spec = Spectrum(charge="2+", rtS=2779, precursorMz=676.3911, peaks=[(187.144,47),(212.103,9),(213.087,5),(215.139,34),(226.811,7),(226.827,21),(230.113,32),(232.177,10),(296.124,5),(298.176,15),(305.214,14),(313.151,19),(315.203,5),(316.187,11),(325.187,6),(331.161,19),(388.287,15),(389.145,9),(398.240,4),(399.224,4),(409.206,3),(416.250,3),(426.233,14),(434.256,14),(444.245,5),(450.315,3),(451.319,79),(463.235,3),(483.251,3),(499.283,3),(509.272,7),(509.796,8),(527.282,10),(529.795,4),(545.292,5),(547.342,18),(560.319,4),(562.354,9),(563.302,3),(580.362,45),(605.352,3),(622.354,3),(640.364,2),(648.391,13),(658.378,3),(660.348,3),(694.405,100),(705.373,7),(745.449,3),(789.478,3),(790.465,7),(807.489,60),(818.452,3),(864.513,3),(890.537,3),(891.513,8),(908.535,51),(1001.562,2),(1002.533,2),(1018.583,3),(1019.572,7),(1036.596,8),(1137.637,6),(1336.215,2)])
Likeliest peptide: TLTQTLNEK(+304.21), firm
Mods: a TMTpro tag on K9; Molecular formula: C52[13C]7H103N13[15N]2O20; Share of listed intensity explained: 77%; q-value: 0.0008
Annotated peaks: y1 451.32, y2 580.36, y3 694.41, y4 807.49, y5 908.54, y6 1036.60, y7 1137.64, b2 215.14, b3 316.19, b4 444.25, b5 545.29, b6 658.38, y2-H2O 562.35, y4-H2O 789.48, y4-NH3 790.47, y5-NH3 891.51, y6-H2O 1018.58, y6-NH3 1019.57, y6-H2O^2 509.80, y7-H2O^2 560.32, b3-H2O 298.18, b4-H2O 426.23, b5-H2O 527.28, b6-H2O 640.36, a2 187.14, a4 416.25, internal TQ-H2O 212.10, internal TQ 230.11, internal TQT-H2O 313.15, internal TQT 331.16, tag ion 305.21

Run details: Protein cleavage by trypsin. Measured on Orbitrap Fusion Lumos.